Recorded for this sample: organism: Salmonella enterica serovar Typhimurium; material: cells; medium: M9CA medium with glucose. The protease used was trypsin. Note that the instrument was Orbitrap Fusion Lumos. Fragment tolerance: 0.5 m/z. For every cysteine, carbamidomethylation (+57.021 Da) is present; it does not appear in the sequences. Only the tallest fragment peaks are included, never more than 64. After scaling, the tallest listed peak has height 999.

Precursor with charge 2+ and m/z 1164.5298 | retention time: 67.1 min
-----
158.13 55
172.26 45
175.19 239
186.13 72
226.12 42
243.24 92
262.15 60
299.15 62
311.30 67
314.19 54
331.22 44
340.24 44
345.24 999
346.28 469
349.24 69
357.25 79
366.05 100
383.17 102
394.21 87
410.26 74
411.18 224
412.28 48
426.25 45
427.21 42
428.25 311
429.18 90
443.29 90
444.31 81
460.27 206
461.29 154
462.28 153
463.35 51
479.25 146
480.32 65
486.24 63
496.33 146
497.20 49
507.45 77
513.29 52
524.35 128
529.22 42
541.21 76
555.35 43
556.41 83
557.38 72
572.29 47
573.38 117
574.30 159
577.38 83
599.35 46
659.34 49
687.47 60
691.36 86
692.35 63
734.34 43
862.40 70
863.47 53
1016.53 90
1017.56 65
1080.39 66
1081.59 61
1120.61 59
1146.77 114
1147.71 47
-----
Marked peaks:
y1 +R: 175.19
y2 +S: 262.15
y3 +S: 349.24
y4 +L: 462.28
y5 +D: 577.38
y6 +N: 691.36
y8 +GN: 862.40
y10 +AM(+15.99): 1080.39
b2 +NG: 172.26
b3 +A: 243.24
b4 +N: 357.25
b5 +A: 428.25
b6 +I: 541.21
y1-NH3: 158.13
y3-H2O: 331.22
b3-NH3: 226.12
b4-NH3: 340.24
b5-H2O: 410.26
b5-NH3: 411.18
b6-NH3: 524.35
b7-NH3: 687.47
a6: 513.29
b5-NH3 iso1: 412.28
b5 iso1: 429.18
y4 iso1: 463.35
Suggested sequence: NGANAIYSGASEIAM(+15.99)GNNDLSSR (99%)
PTMs: oxidation on M15
Formula: C93H150N30O38S
Calculated mass: 2327.0448 Da
Precursor error: +0.1 ppm
Matched intensity: 35%
Cleavages seen: 13 of 22